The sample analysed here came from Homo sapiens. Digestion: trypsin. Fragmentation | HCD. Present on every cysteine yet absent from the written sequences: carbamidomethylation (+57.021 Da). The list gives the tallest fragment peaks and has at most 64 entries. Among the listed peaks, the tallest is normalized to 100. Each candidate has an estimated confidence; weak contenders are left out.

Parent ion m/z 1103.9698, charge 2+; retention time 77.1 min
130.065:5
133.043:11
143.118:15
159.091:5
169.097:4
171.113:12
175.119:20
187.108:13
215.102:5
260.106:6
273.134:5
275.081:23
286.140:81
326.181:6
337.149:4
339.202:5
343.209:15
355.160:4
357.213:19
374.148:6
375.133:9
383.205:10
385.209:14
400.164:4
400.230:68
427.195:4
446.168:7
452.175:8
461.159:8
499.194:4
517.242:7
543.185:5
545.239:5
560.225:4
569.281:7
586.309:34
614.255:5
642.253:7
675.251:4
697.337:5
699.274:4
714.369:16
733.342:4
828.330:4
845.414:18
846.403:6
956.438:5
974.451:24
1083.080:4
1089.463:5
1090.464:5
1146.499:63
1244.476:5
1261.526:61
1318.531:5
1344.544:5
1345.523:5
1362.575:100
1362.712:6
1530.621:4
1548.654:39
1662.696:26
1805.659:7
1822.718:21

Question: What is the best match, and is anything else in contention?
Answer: GLDVCNWTDGDEMQWGPAR (very high)

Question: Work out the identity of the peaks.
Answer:
immonium C(cam): 133.043
a2: 143.118
immonium W: 159.091
int PA: 169.097
b2: 171.113
y1: 175.119
int DV-CO: 187.108
int DV: 215.102
int VC: 260.106
int CN: 275.081
b3: 286.140
y3-NH3: 326.181
y3: 343.209
a4: 357.213
int VCN: 374.148
int DVC: 375.133
y4-NH3: 383.205
b4: 385.209
y4: 400.230
int CNW: 461.159
a5: 517.242
b5: 545.239
int VCNW: 560.225
y5-NH3: 569.281
y5: 586.309
b6-NH3: 642.253
y6-NH3: 697.337
y6: 714.369
b7-NH3: 828.330
y7: 845.414
y8-H2O: 956.438
y8: 974.451
y10: 1146.499
y11: 1261.526
y12: 1362.575
y13: 1548.654
y14: 1662.696
y15: 1822.718

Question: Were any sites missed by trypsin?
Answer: Zero missed sites.

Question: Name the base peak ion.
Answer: m/z 1362.575: y12, the last 12 residues (TDGDEMQWGPAR), charge 1+.

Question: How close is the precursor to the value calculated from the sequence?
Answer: The mass error is +1.9 ppm, as the calculated m/z is 1103.9677.